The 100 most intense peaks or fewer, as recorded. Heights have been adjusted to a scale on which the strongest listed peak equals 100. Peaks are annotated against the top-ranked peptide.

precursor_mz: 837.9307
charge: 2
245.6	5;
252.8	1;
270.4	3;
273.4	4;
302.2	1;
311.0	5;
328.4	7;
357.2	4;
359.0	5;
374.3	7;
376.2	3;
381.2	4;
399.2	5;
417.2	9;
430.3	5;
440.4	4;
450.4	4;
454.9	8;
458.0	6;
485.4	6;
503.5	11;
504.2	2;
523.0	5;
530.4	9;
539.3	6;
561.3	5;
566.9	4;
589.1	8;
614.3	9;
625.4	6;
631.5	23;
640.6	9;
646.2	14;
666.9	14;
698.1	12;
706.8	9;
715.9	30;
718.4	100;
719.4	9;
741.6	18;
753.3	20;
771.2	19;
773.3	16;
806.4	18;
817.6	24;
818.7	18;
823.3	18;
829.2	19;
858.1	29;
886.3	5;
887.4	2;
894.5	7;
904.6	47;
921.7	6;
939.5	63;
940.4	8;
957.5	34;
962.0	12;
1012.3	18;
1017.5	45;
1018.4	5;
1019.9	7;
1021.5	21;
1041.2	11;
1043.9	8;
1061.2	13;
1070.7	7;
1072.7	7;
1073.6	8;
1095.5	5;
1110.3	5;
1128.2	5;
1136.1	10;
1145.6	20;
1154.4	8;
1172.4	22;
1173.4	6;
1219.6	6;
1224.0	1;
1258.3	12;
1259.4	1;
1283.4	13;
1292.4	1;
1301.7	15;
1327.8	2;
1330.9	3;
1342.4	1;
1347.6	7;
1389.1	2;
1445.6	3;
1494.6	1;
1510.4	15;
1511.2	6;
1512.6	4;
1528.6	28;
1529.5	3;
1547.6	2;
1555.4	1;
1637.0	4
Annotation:
374.3  y3 +QVK
503.5  y4 +E
631.5  y5 +Q
718.4  y6 +S
817.6  y7 +V
904.6  y8 +S
1017.5  y9 +L
1145.6  y10 +Q
715.9  y13^2+ +TAL
417.2  b4
530.4  b5 +L
771.2  b7 +QL
858.1  b8 +S
957.5  b9 +V
1172.4  b11 +SQ
1301.7  b12 +E
1528.6  b14 +QV
357.2  y3-17
614.3  y5-17
886.3  y8-18
399.2  b4-18
753.3  b7-18
939.5  b9-18
1154.4  b11-18
1283.4  b12-18
829.2  precursor-18^2+
719.4  y6 M+1
1018.4  y9 M+1
1173.4  b11 M+1
1529.5  b14 M+1
Proposed sequence: DETALQLSVSQEQVK [99%]
PTMs: none
Elemental formula: C70H119N19O28
Share of listed intensity explained: 57%
Backbone bonds with an ion: 11 of 14
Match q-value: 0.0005
From protein: Thyroid receptor-interacting protein 11 (TRIP11, Q15643)
Residues: 1653-1667
Order not shown by the fragments: D1-E2, T3-A4, Q13-V14

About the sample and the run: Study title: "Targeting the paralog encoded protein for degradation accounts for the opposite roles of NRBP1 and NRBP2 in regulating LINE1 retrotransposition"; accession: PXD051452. Organism of origin: Homo sapiens. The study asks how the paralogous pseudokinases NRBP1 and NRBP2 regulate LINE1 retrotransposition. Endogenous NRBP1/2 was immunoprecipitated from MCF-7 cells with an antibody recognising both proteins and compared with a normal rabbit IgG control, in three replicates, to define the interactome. Sample conditions: strain: MCF-7; material: cells; extract: immunoprecipitate, in-gel trypsin digest. Digested with trypsin. The fragment scans are low resolution (about ±0.5 m/z).